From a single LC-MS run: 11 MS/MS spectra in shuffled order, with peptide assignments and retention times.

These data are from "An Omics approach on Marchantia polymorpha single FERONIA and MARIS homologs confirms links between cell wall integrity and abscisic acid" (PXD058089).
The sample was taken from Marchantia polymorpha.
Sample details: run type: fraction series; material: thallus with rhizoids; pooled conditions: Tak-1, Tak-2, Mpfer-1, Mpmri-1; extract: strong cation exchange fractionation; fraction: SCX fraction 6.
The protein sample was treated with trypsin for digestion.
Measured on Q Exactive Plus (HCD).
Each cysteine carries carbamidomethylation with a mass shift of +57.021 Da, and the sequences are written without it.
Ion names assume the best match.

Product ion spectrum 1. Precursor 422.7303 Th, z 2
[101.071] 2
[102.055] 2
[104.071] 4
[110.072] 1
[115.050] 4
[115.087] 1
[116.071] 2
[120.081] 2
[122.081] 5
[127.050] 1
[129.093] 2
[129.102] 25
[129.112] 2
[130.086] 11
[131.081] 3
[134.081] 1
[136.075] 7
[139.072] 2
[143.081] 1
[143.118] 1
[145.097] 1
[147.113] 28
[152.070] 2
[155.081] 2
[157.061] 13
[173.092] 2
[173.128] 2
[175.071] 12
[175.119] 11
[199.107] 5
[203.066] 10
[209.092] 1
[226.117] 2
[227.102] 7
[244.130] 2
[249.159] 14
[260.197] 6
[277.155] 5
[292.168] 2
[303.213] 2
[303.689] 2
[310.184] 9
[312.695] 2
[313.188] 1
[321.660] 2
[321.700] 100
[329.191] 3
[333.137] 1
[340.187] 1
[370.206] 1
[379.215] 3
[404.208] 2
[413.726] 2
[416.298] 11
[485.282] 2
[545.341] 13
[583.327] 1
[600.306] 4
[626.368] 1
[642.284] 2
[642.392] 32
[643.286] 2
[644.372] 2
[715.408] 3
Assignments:
m/z 102.06: imm. E
m/z 129.11: imm. R
m/z 175.07: a2
m/z 175.12: y1
m/z 199.11: internal-PE-CO
m/z 203.07: b2
m/z 209.09: internal-PE-H2O
m/z 227.10: internal-PE
m/z 303.21: y2
m/z 312.70: y5-H2O 2+
m/z 313.19: y5-NH3 2+
m/z 321.70: y5 2+
m/z 340.19: internal-PEL
m/z 370.21: y6-H2O 2+
m/z 379.22: y6 2+
m/z 413.73: precursor-H2O 2+
m/z 416.30: y3
m/z 545.34: y4
m/z 642.39: y5
Rank 1: SDPELKR, almost certain
RT: 8.5 min

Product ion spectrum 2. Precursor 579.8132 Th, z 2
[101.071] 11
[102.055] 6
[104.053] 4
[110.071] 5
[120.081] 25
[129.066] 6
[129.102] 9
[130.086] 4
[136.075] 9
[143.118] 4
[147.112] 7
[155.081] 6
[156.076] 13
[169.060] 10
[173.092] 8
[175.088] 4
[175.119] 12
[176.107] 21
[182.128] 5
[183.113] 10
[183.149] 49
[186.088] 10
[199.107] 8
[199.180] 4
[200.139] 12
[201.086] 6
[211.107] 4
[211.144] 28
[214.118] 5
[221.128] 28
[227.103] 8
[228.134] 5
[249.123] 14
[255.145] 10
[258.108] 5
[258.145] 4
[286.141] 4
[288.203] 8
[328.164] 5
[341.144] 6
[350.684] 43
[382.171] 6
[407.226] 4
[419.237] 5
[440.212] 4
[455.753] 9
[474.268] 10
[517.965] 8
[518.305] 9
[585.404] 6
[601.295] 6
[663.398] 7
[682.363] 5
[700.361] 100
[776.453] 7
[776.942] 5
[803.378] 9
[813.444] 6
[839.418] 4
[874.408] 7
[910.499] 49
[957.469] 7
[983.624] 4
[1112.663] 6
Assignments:
m/z 102.06: imm. E
m/z 120.08: imm. F
m/z 175.12: y1
m/z 183.15: internal-PL-CO
m/z 199.11: internal-TP
m/z 211.14: internal-PL
m/z 221.13: a2
m/z 227.10: internal-PE
m/z 249.12: b2
m/z 288.20: y2
m/z 328.16: b3-H2O
m/z 350.68: y6 2+
m/z 407.23: y7 2+
m/z 455.75: y8 2+
m/z 474.27: y4
m/z 700.36: y6
m/z 813.44: y7
m/z 910.50: y8
Rank 1: FTPLPEGELR, almost certain
RT: 67.8 min

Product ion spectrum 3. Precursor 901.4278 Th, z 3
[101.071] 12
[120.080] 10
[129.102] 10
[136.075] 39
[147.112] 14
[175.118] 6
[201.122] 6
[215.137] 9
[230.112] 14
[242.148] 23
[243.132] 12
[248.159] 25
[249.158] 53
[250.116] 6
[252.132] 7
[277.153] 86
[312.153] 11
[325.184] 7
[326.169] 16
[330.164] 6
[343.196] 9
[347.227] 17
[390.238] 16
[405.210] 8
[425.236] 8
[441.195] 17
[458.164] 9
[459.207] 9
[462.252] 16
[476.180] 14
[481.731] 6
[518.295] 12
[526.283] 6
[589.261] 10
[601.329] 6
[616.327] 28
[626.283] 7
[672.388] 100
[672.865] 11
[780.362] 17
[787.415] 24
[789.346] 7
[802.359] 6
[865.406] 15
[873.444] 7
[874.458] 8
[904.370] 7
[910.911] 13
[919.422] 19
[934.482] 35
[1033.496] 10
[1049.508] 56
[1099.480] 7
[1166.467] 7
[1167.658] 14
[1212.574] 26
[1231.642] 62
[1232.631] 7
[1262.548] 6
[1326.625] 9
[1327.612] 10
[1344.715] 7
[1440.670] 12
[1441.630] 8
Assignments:
m/z 101.07: imm. Q
m/z 120.08: imm. F
m/z 129.10: y1-H2O
m/z 136.08: imm. Y
m/z 147.11: y1
m/z 201.12: internal-VT
m/z 230.11: internal-QT
m/z 242.15: internal-IQ
m/z 248.16: y2
m/z 249.16: a2
m/z 277.15: b2
m/z 325.18: internal-IQT-H2O
m/z 326.17: internal-DPL
m/z 343.20: internal-IQT
m/z 347.23: y3
m/z 390.24: b3
m/z 405.21: internal-YIQ
m/z 425.24: internal-PLDV
m/z 441.20: internal-DPLD
m/z 462.25: y4
m/z 476.18: internal-QTMD
m/z 518.30: b4
m/z 526.28: internal-PLDVT
m/z 601.33: b5-H2O
m/z 626.28: internal-PATQNN
m/z 672.39: y6
m/z 787.42: y7
m/z 865.41: b7
m/z 910.91: y16-NH3 2+
m/z 919.42: y16 2+
m/z 934.48: y8
m/z 1033.50: b9
m/z 1049.51: y9
m/z 1212.57: y10
m/z 1326.63: y11
Rank 1: LYIQTMDPATQNNYDFDPLDVTK, almost certain
RT: 90.8 min

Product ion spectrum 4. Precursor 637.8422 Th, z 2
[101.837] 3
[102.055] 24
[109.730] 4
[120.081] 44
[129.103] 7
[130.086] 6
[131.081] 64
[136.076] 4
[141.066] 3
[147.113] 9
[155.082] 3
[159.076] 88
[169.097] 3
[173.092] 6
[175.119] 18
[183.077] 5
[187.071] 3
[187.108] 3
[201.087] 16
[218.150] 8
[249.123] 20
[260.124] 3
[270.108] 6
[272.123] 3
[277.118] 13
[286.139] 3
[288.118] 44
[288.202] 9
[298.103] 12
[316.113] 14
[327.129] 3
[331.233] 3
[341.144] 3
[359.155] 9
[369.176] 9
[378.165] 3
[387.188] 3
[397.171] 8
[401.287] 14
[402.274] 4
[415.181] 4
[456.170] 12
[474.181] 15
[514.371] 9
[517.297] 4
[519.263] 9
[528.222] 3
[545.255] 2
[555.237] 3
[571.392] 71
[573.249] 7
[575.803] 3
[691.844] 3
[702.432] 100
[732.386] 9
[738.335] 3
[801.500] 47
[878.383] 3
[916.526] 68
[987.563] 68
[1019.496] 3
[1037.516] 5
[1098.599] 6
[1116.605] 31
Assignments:
m/z 102.06: imm. E
m/z 131.08: a2
m/z 141.07: b2-H2O
m/z 159.08: b2
m/z 173.09: internal-AE-CO
m/z 175.12: y1
m/z 183.08: internal-AE-H2O
m/z 187.07: internal-AD
m/z 201.09: internal-AE
m/z 260.12: a3
m/z 270.11: b3-H2O
m/z 272.12: internal-AEA
m/z 286.14: internal-ADV
m/z 288.12: b3
m/z 288.20: y2
m/z 298.10: internal-EAD-H2O
m/z 316.11: internal-EAD
m/z 341.14: b4-H2O
m/z 359.16: b4
m/z 401.29: y3
m/z 415.18: internal-EADV
m/z 456.17: b5-H2O
m/z 474.18: b5
m/z 514.37: y4
m/z 545.26: a6
m/z 555.24: b6-H2O
m/z 571.39: y5
m/z 573.25: b6
m/z 702.43: y6
m/z 801.50: y7
m/z 916.53: y8
m/z 987.56: y9
m/z 1098.60: y10-H2O
m/z 1116.61: y10
Rank 1: SAEADVMGLLLR, almost certain
RT: 89.6 min

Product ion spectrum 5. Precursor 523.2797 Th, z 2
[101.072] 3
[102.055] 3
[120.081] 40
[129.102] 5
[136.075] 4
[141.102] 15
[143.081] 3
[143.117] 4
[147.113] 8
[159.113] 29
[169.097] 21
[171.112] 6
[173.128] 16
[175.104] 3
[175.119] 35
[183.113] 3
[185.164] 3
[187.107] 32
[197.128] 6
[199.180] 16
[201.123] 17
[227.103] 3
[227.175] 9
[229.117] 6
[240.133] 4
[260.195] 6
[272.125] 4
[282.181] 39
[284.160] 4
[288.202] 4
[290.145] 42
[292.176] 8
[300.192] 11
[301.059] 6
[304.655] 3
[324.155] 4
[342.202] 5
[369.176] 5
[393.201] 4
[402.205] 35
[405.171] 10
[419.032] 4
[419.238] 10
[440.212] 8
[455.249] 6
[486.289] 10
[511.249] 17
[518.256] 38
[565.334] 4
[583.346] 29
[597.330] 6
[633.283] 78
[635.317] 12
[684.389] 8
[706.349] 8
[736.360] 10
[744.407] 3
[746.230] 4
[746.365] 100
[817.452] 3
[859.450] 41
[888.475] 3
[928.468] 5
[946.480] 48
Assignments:
m/z 159.11: a2
m/z 169.10: b2-H2O
m/z 173.13: internal-SI-CO
m/z 175.12: y1
m/z 183.11: internal-SI-H2O
m/z 187.11: b2
m/z 199.18: internal-IL-CO
m/z 201.12: internal-SI
m/z 227.18: internal-IL
m/z 229.12: internal-LD
m/z 282.18: b3-H2O
m/z 290.15: y2
m/z 300.19: b3
m/z 342.20: internal-ILD
m/z 405.17: y3
m/z 518.26: y4
m/z 633.28: y5
m/z 746.37: y6
m/z 859.45: y7
m/z 928.47: y8-H2O
m/z 946.48: y8
Rank 1: VSILDLDDR, almost certain
RT: 75.2 min

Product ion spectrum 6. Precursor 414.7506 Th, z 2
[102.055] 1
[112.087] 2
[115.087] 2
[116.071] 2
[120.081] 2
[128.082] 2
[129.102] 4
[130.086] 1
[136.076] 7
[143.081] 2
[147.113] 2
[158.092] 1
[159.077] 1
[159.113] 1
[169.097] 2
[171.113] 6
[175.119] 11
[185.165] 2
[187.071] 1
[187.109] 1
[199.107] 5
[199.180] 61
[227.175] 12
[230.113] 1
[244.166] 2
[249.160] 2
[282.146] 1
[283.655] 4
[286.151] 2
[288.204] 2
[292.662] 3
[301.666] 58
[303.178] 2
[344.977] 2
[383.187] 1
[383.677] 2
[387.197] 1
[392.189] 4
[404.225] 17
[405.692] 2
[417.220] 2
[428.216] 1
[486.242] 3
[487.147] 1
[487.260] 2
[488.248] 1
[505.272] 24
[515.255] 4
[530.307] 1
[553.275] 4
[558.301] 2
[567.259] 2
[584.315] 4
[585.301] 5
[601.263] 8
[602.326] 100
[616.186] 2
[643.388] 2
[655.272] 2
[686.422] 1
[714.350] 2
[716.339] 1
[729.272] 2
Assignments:
m/z 112.09: imm. R-NH3
m/z 158.09: y1-NH3
m/z 171.11: internal-PT-CO
m/z 175.12: y1
m/z 199.11: internal-PT
m/z 199.18: a2
m/z 227.18: b2
m/z 230.11: internal-TQ
m/z 286.15: y2-NH3
m/z 292.66: y5-H2O 2+
m/z 301.67: y5 2+
m/z 303.18: y2
m/z 387.20: y3-NH3
m/z 404.23: y3
m/z 428.22: internal-PTTQ
m/z 487.26: y4-H2O
m/z 488.25: y4-NH3
m/z 505.27: y4
m/z 584.32: y5-H2O
m/z 585.30: y5-NH3
m/z 602.33: y5
Rank 1: IIPTTQR, almost certain
RT: 23.8 min

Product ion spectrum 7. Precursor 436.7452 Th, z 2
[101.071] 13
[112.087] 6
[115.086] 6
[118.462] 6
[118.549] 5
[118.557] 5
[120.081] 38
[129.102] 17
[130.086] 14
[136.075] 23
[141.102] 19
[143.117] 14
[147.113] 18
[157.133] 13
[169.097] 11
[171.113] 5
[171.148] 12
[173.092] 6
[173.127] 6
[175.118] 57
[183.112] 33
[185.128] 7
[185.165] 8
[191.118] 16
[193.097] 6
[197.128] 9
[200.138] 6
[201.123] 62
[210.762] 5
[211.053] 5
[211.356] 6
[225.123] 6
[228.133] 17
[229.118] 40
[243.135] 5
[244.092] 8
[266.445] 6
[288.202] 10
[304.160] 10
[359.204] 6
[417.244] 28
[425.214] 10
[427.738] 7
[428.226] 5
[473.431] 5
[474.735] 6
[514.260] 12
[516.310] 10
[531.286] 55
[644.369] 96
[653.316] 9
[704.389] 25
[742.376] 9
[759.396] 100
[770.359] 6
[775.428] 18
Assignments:
m/z 112.09: imm. R-NH3
m/z 175.12: y1
m/z 200.14: internal-LN-CO
m/z 201.12: a2
m/z 225.12: internal-LE-H2O
m/z 228.13: internal-LN
m/z 229.12: b2
m/z 243.14: internal-LE
m/z 304.16: y2
m/z 417.24: y3
m/z 427.74: precursor-H2O 2+
m/z 428.23: precursor-NH3 2+
m/z 514.26: y4-NH3
m/z 531.29: y4
m/z 644.37: y5
m/z 742.38: y6-NH3
m/z 759.40: y6
Rank 1: LDLNLER, almost certain
RT: 58.5 min

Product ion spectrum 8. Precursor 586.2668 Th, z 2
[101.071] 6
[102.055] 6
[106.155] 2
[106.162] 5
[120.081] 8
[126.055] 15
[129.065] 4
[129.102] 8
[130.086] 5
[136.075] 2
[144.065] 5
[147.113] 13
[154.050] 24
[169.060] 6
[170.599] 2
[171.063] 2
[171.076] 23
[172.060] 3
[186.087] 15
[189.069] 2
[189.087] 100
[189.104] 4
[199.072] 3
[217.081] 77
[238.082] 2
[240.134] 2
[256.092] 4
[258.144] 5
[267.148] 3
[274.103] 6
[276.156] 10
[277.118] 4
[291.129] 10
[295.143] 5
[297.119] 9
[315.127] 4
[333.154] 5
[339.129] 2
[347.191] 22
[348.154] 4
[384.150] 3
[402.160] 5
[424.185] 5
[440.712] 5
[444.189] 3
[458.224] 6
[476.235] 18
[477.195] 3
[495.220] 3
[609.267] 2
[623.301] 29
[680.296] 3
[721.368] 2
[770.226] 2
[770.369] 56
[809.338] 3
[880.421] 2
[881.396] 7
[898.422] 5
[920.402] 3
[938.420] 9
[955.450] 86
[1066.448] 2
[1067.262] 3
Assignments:
m/z 101.07: imm. Q
m/z 102.06: imm. E
m/z 120.08: imm. F
m/z 129.10: y1-H2O
m/z 130.09: y1-NH3
m/z 147.11: y1
m/z 186.09: internal-GQ
m/z 189.09: a2
m/z 199.07: b2-H2O
m/z 217.08: b2
m/z 256.09: b3-H2O
m/z 258.14: y2-H2O
m/z 267.15: internal-FF-CO
m/z 274.10: b3
m/z 276.16: y2
m/z 277.12: internal-FE
m/z 295.14: internal-FF
m/z 297.12: internal-EGQ-H2O
m/z 315.13: internal-EGQ
m/z 333.15: internal-GQF
m/z 347.19: y3
m/z 348.15: internal-FEA
m/z 384.15: b4-H2O
m/z 402.16: b4
m/z 424.19: internal-FFE
m/z 440.71: y7-H2O 2+
m/z 458.22: y4-H2O
m/z 476.24: y4
m/z 477.20: internal-FEAE
m/z 495.22: internal-FFEA
m/z 623.30: y5
m/z 770.37: y6
m/z 880.42: y7-H2O
m/z 881.40: y7-NH3
m/z 898.42: y7
m/z 938.42: y8-NH3
m/z 955.45: y8
Rank 1: SEGQFFEAEK, almost certain
RT: 47.8 min

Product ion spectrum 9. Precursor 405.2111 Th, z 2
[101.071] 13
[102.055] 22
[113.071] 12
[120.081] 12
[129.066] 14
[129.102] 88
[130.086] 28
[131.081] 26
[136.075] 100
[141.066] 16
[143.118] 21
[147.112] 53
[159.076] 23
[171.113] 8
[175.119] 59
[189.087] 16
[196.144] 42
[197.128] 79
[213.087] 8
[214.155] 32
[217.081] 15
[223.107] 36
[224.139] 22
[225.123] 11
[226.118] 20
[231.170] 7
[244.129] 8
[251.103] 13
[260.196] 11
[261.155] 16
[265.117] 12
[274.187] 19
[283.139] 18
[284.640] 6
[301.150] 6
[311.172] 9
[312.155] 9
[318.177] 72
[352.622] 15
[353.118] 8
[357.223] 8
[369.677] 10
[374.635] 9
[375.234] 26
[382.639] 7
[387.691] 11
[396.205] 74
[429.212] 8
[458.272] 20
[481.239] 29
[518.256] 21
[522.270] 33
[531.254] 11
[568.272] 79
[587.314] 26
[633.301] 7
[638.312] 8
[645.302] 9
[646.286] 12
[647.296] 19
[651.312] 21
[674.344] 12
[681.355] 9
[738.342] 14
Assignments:
m/z 101.07: a1
m/z 129.10: y1-H2O
m/z 130.09: y1-NH3
m/z 136.08: imm. Y
m/z 147.11: y1
m/z 214.16: a2
m/z 223.11: internal-SY-CO
m/z 224.14: b2-H2O
m/z 225.12: b2-NH3
m/z 244.13: y2-NH3
m/z 251.10: internal-SY
m/z 261.16: y2
m/z 284.64: y5 2+
m/z 301.15: y3-NH3
m/z 311.17: b3-H2O
m/z 312.16: b3-NH3
m/z 318.18: y3
m/z 396.21: precursor-H2O 2+
m/z 481.24: y4
m/z 531.25: b5-H2O
m/z 568.27: y5
m/z 645.30: b6-H2O
m/z 646.29: b6-NH3
m/z 681.36: y6
Rank 1: QLSYGNK, almost certain
RT: 15.2 min

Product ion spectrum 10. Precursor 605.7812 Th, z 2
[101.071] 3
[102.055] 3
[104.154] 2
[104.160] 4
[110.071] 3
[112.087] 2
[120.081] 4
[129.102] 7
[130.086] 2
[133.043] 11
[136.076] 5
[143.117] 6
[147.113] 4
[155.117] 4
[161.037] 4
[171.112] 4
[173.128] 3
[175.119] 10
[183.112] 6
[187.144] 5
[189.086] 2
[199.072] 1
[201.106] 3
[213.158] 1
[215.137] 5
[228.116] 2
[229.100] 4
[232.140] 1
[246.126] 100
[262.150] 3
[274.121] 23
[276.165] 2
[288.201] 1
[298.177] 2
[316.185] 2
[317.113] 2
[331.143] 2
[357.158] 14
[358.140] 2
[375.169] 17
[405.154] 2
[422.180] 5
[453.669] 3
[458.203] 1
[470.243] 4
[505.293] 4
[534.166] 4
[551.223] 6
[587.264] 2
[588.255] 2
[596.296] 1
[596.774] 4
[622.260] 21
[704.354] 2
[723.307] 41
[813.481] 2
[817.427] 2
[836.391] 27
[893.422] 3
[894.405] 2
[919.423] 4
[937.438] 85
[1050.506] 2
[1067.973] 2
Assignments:
m/z 102.06: imm. E
m/z 112.09: imm. R-NH3
m/z 133.04: a1
m/z 175.12: y1
m/z 187.14: internal-IT-CO
m/z 215.14: internal-IT
m/z 246.13: a2
m/z 262.15: y2
m/z 274.12: b2
m/z 298.18: internal-TLT-H2O
m/z 316.19: internal-TLT
m/z 357.16: b3-H2O
m/z 375.17: b3
m/z 405.15: y3-NH3
m/z 422.18: y3
m/z 470.24: b4-H2O
m/z 551.22: y4
m/z 596.77: precursor-H2O 2+
m/z 622.26: y5
m/z 723.31: y6
m/z 836.39: y7
m/z 919.42: y8-H2O
m/z 937.44: y8
Rank 1: CITLTAECSR, almost certain
RT: 42.6 min

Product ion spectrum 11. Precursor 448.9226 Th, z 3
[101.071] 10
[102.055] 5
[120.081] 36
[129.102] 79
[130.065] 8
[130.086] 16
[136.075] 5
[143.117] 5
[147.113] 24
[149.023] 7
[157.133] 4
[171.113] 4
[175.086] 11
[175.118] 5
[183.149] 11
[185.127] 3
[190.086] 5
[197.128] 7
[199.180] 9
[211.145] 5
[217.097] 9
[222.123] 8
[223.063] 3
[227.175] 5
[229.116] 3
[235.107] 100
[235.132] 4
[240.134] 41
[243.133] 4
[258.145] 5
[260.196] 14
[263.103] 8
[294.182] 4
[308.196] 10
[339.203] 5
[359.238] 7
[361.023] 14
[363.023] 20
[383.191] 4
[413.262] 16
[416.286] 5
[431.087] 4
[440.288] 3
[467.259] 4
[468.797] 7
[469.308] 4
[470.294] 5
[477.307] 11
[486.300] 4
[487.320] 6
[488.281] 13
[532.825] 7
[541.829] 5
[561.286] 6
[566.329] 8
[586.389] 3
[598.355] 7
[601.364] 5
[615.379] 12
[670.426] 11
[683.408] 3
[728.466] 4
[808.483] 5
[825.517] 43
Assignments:
m/z 101.07: imm. Q
m/z 102.06: imm. E
m/z 120.08: imm. F
m/z 129.10: y1-H2O
m/z 130.09: y1-NH3
m/z 147.11: y1
m/z 183.15: internal-PI-CO
m/z 211.15: internal-PI
m/z 235.11: a2
m/z 240.13: internal-EK-H2O
m/z 258.15: internal-EK
m/z 260.20: y2
m/z 263.10: b2
m/z 308.20: y5 2+
m/z 339.20: internal-PIQ
m/z 413.26: y7 2+
m/z 467.26: internal-PIQQ
m/z 468.80: y8-NH3 2+
m/z 470.29: y4-NH3
m/z 477.31: y8 2+
m/z 487.32: y4
m/z 532.83: y9-H2O 2+
m/z 541.83: y9 2+
m/z 566.33: internal-PIQQV
m/z 598.36: y5-NH3
m/z 615.38: y5
m/z 728.47: y6
m/z 808.48: y7-NH3
m/z 825.52: y7
Rank 1: DFEKPIQQVLK, almost certain
RT: 69.4 min